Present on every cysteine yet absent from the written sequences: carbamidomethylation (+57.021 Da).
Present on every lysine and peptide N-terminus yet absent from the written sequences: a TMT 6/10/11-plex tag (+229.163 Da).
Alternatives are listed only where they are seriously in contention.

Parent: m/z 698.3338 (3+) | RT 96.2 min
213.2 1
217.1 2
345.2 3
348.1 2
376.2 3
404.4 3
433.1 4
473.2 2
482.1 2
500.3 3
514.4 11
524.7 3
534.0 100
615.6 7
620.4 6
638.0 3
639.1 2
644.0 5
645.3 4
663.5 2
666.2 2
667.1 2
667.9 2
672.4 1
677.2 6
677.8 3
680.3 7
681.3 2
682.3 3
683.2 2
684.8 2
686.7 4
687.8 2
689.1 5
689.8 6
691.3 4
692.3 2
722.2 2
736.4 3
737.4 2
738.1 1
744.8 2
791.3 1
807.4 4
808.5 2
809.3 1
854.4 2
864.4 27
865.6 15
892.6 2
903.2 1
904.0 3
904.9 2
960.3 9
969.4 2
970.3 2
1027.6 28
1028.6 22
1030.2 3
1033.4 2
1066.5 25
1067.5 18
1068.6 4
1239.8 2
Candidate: TFEEAGYPDYAM(ox)QGIR, probability 99%
Modified residues: oxidation on M12 | Mass error: +1.0 ppm | Bond coverage: 9 of 15 | Protein match: RNA helicase (PAPYR_3459, A0ABQ8UQV3) | Protein's organism: Paratrimastix pyriformis | Precursor neutral mass: 2091.980 Da
Fragment ions:
* 345.2 = y(3)
* 473.2 = y(4)
* 514.4 = b(7)^2+
* 534.0 = y(9)^2+
* 615.6 = y(10)^2+
* 644.0 = y(11)^2+
* 691.3 = y(6)
* 692.3 = y(6) 13C
* 736.4 = b(4)
* 807.4 = b(5)
* 808.5 = b(5) 13C
* 864.4 = b(6)
* 960.3 = b(15)^2+
* 969.4 = y(8)
* 1027.6 = b(7)
* 1028.6 = b(7) 13C
* 1066.5 = y(9)
* 1067.5 = y(9) 13C

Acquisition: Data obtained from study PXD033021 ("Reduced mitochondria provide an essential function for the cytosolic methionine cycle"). The sample analysed here came from Paratrimastix pyriformis. The sample: material: cells; tmt channels: differential centrifugation subcellular fractions (LOPIT). The proteins underwent trypsin digestion. Peptides were fragmented with CID and the spectra were recorded on Orbitrap Fusion. Fragments were measured at unit resolution, so match them within 0.5 m/z.